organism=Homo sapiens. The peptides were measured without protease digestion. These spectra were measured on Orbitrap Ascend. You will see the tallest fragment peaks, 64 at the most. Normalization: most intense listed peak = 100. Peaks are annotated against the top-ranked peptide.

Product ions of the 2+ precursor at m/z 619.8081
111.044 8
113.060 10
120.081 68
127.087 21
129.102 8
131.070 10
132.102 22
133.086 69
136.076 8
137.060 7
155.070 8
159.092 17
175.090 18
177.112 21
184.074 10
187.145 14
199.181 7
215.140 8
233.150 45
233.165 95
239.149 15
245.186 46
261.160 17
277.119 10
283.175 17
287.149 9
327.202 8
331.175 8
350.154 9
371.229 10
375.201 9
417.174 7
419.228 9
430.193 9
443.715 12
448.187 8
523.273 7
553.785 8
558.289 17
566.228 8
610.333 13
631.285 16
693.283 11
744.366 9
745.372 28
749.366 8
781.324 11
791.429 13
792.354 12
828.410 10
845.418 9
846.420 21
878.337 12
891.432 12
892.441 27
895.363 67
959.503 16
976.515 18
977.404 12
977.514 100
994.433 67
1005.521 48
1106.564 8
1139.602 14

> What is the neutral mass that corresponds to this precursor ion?
1237.602 Da, obtained as 2 × (m/z − 1.00728).

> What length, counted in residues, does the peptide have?
11 residues.

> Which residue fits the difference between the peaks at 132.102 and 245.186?
A gap of 113.084 fits leucine or isoleucine (L/I), residue mass 113.084.

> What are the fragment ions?
132.102 (y(1) +L), 245.186 (y(2) +L), 350.154 (b(3) +AMF), 566.228 (b(5) +ES), 781.324 (b(7) +SQ), 895.363 (b(8) +N), 994.433 (b(9) +V), 878.337 (b(8)-NH3), 977.404 (b(9)-NH3), 175.090 (a(2)), 327.202 (int NVL), 417.174 (int SSQN), 120.081 (imm(F))

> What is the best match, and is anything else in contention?
AMFESSQNVLL [high, 99%]

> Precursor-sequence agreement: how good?
Theory gives m/z 619.8079; the error is then +0.3 ppm.

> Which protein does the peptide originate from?
Exportin-4 (XPO4, Q9C0E2), residues 249 to 259.